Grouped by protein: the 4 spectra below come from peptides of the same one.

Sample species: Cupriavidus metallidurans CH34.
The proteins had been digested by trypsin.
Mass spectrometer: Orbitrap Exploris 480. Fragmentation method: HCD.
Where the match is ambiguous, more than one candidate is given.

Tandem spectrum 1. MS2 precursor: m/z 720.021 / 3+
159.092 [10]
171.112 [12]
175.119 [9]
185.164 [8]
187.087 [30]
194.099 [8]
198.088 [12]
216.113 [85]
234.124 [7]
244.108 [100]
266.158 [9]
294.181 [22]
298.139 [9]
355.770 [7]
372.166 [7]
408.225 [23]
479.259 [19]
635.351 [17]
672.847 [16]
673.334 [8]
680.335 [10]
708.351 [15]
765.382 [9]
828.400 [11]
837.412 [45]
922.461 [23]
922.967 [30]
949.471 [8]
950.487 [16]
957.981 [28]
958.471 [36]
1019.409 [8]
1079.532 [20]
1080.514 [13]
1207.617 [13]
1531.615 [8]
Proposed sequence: GWAGIEEAHKEISDGVANFK, almost certain, 99%
Peak identities:
159.092 [10] immonium W
171.112 [12] int(GI)
175.119 [9] unassigned
185.164 [8] unassigned
187.087 [30] unassigned
194.099 [8] unassigned
198.088 [12] unassigned
216.113 [85] a2
234.124 [7] unassigned
244.108 [100] b2
266.158 [9] unassigned
294.181 [22] y2
298.139 [9] unassigned
355.770 [7] unassigned
372.166 [7] b4
408.225 [23] y3
479.259 [19] y4
635.351 [17] y6
672.847 [16] y12²⁺
673.334 [8] unassigned
680.335 [10] unassigned
708.351 [15] unassigned
765.382 [9] unassigned
828.400 [11] y15-H2O²⁺
837.412 [45] y8
922.461 [23] y17²⁺
922.967 [30] y17²⁺ M+1
949.471 [8] y18-NH3²⁺
950.487 [16] y9
957.981 [28] y18²⁺
958.471 [36] unassigned
1019.409 [8] unassigned
1079.532 [20] b10
1080.514 [13] unassigned
1207.617 [13] y11
1531.615 [8] unassigned

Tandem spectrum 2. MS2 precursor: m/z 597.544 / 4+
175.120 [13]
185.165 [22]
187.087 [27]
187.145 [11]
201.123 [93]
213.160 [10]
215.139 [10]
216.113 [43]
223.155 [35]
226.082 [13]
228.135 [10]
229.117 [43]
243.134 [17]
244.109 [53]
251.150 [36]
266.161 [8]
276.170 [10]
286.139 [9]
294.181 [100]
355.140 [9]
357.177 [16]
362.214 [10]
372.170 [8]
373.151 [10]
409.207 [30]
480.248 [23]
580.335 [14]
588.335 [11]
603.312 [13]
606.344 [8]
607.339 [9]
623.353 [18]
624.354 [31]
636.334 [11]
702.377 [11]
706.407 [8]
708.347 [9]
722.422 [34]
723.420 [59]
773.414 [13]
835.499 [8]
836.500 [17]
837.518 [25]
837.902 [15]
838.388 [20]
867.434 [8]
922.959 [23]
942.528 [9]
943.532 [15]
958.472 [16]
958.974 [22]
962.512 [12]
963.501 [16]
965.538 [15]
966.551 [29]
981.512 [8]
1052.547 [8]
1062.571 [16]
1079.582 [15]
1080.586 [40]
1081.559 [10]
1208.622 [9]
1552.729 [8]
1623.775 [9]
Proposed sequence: VEGWAGIEEAHKEISDGVAN(deam)FK, almost certain, 99%
Peak identities:
175.120 [13] unassigned
185.165 [22] unassigned
187.087 [27] unassigned
187.145 [11] unassigned
201.123 [93] a2
213.160 [10] unassigned
215.139 [10] unassigned
216.113 [43] unassigned
223.155 [35] unassigned
226.082 [13] unassigned
228.135 [10] int(GVA)
229.117 [43] b2
243.134 [17] unassigned
244.109 [53] unassigned
251.150 [36] unassigned
266.161 [8] unassigned
276.170 [10] y2-H2O
286.139 [9] b3
294.181 [100] y2
355.140 [9] int(EGW-H2O)
357.177 [16] unassigned
362.214 [10] unassigned
372.170 [8] unassigned
373.151 [10] int(EGW)
409.207 [30] y3
480.248 [23] y4
580.335 [14] unassigned
588.335 [11] unassigned
603.312 [13] unassigned
606.344 [8] unassigned
607.339 [9] unassigned
623.353 [18] unassigned
624.354 [31] unassigned
636.334 [11] y6
702.377 [11] unassigned
706.407 [8] unassigned
708.347 [9] unassigned
722.422 [34] unassigned
723.420 [59] unassigned
773.414 [13] unassigned
835.499 [8] unassigned
836.500 [17] unassigned
837.518 [25] unassigned
837.902 [15] y15²⁺
838.388 [20] y8
867.434 [8] unassigned
922.959 [23] y17²⁺
942.528 [9] unassigned
943.532 [15] unassigned
958.472 [16] y18²⁺
958.974 [22] y18²⁺ M+1
962.512 [12] unassigned
963.501 [16] unassigned
965.538 [15] unassigned
966.551 [29] unassigned
981.512 [8] unassigned
1052.547 [8] unassigned
1062.571 [16] unassigned
1079.582 [15] unassigned
1080.586 [40] unassigned
1081.559 [10] unassigned
1208.622 [9] y11
1552.729 [8] unassigned
1623.775 [9] unassigned

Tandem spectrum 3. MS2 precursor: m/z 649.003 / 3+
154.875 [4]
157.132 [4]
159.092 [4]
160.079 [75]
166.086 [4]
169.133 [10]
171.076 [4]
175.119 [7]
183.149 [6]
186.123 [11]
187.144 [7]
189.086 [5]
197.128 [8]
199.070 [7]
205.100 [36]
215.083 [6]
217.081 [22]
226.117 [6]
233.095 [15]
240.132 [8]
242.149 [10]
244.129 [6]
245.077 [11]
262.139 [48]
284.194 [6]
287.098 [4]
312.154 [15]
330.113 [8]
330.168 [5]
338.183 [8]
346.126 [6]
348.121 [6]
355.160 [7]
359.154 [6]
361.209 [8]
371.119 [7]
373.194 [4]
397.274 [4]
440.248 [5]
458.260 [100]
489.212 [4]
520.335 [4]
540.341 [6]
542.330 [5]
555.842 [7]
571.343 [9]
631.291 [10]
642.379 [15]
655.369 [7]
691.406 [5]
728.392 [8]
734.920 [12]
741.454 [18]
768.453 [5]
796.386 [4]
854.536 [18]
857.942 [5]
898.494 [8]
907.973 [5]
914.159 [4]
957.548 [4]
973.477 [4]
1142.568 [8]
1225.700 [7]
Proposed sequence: MTDESGVDAK(cam)LVAIPVDK, highly likely, 90%
Peak identities:
154.875 [4] unassigned
157.132 [4] unassigned
159.092 [4] unassigned
160.079 [75] unassigned
166.086 [4] unassigned
169.133 [10] int(PV-CO)
171.076 [4] unassigned
175.119 [7] unassigned
183.149 [6] unassigned
186.123 [11] unassigned
187.144 [7] unassigned
189.086 [5] int(TD-CO)
197.128 [8] int(PV)
199.070 [7] int(TD-H2O)
205.100 [36] a2
215.083 [6] b2-H2O
217.081 [22] int(TD)
226.117 [6] unassigned
233.095 [15] b2
240.132 [8] unassigned
242.149 [10] unassigned
244.129 [6] y2-H2O
245.077 [11] int(DE)
262.139 [48] y2
284.194 [6] int(LVA)
287.098 [4] unassigned
312.154 [15] int(PVD)
330.113 [8] b3-H2O
330.168 [5] unassigned
338.183 [8] unassigned
346.126 [6] int(TDE)
348.121 [6] b3
355.160 [7] unassigned
359.154 [6] int(SGVD)
361.209 [8] y3
371.119 [7] unassigned
373.194 [4] unassigned
397.274 [4] unassigned
440.248 [5] y4-H2O
458.260 [100] y4
489.212 [4] unassigned
520.335 [4] y9²⁺
540.341 [6] unassigned
542.330 [5] unassigned
555.842 [7] y10²⁺
571.343 [9] y5
631.291 [10] unassigned
642.379 [15] y6
655.369 [7] unassigned
691.406 [5] y13²⁺
728.392 [8] unassigned
734.920 [12] y14²⁺
741.454 [18] y7
768.453 [5] unassigned
796.386 [4] unassigned
854.536 [18] y8
857.942 [5] unassigned
898.494 [8] unassigned
907.973 [5] unassigned
914.159 [4] unassigned
957.548 [4] unassigned
973.477 [4] unassigned
1142.568 [8] unassigned
1225.700 [7] y11

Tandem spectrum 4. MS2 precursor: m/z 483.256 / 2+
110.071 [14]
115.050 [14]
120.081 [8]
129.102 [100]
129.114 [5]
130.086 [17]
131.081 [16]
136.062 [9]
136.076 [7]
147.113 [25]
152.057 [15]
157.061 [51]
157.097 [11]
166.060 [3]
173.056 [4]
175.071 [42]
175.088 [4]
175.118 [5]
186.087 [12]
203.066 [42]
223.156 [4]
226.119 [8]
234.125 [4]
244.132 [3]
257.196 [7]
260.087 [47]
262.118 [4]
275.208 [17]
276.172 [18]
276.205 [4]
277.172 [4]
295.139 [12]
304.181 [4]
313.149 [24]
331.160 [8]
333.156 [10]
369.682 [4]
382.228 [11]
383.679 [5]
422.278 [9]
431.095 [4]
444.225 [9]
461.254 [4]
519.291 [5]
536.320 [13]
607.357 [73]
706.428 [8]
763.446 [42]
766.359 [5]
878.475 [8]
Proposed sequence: SDGVANFKK, almost certain, 99%
Peak identities:
110.071 [14] unassigned
115.050 [14] unassigned
120.081 [8] immonium F
129.102 [100] y1-H2O
129.114 [5] unassigned
130.086 [17] y1-NH3
131.081 [16] unassigned
136.062 [9] unassigned
136.076 [7] unassigned
147.113 [25] y1
152.057 [15] unassigned
157.061 [51] unassigned
157.097 [11] int(GV)
166.060 [3] unassigned
173.056 [4] int(DG)
175.071 [42] a2
175.088 [4] unassigned
175.118 [5] unassigned
186.087 [12] int(AN)
203.066 [42] b2
223.156 [4] unassigned
226.119 [8] unassigned
234.125 [4] int(NF-CO)
244.132 [3] unassigned
257.196 [7] y2-H2O
260.087 [47] b3
262.118 [4] int(NF)
275.208 [17] y2
276.172 [18] int(FK)
276.205 [4] unassigned
277.172 [4] unassigned
295.139 [12] unassigned
304.181 [4] y5²⁺
313.149 [24] unassigned
331.160 [8] unassigned
333.156 [10] int(ANF)
369.682 [4] unassigned
382.228 [11] y7²⁺
383.679 [5] unassigned
422.278 [9] y3
431.095 [4] unassigned
444.225 [9] unassigned
461.254 [4] int(ANFK)
519.291 [5] y4-NH3
536.320 [13] y4
607.357 [73] y5
706.428 [8] y6
763.446 [42] y7
766.359 [5] unassigned
878.475 [8] y8

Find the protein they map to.
Inorganic pyrophosphatase (ppa, Q1LQL2).

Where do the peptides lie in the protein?
MTDESGVDAKLVAIPVDK (96-113), VEGWAGIEEAHKEISDGVANFK (153-174), GWAGIEEAHKEISDGVANFK (155-174), SDGVANFKK (167-175).

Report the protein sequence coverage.
Covered residues: 41/175 (23%).